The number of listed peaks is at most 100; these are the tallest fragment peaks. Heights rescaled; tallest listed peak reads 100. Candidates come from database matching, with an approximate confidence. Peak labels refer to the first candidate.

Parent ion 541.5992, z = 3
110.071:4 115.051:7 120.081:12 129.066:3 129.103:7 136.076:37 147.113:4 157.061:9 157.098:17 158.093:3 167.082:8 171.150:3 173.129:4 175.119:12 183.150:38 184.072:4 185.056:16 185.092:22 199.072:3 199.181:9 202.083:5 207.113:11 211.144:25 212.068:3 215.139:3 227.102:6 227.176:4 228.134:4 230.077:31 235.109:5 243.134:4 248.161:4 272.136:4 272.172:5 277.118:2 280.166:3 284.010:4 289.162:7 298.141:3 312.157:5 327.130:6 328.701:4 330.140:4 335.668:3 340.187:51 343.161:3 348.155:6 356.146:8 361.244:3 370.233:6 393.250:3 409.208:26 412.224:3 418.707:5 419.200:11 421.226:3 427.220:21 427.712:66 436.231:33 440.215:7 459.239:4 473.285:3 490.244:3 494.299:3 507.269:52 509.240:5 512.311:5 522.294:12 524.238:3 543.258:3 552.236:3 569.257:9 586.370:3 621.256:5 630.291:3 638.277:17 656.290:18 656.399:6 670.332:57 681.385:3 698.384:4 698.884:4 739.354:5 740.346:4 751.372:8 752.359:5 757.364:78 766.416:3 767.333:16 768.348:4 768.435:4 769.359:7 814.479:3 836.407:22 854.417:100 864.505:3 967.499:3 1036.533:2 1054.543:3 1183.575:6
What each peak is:
175.119 y1
289.162 y2
436.231 y3
507.269 y4
670.332 y5
335.668 y5(2+)
757.364 y6
854.417 y7
427.712 y7(2+)
967.499 y8
1183.575 y10
230.077 b2
327.130 b3
440.215 b4
569.257 b5
656.290 b6
158.093 y1-17
272.136 y2-17
419.200 y3-17
490.244 y4-17
739.354 y6-18
836.407 y7-18
418.707 y7-18(2+)
212.068 b2-18
552.236 b5-17
638.277 b6-18
202.083 a2
157.098 internal-PS-28
167.082 internal-PS-18
183.150 internal-PI-28
185.092 internal-PS
207.113 internal-YA-28
211.144 internal-PI
215.139 internal-IE-28
235.109 internal-YA
243.134 internal-IE
340.187 internal-PIE
348.155 internal-PSY
427.220 internal-PIES
120.081 immonium F
136.076 immonium Y
Sequence: NN[Deamidated]PIESIPSYAFNR
Match confidence: 0.60
Alternative assignments: N[Deamidated]NPIESIPSYAFNR (confidence 0.40)
Observed mass: 1621.776 Da

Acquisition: The sample was taken from Homo sapiens. Proteolysis: trypsin. Fragmented by HCD.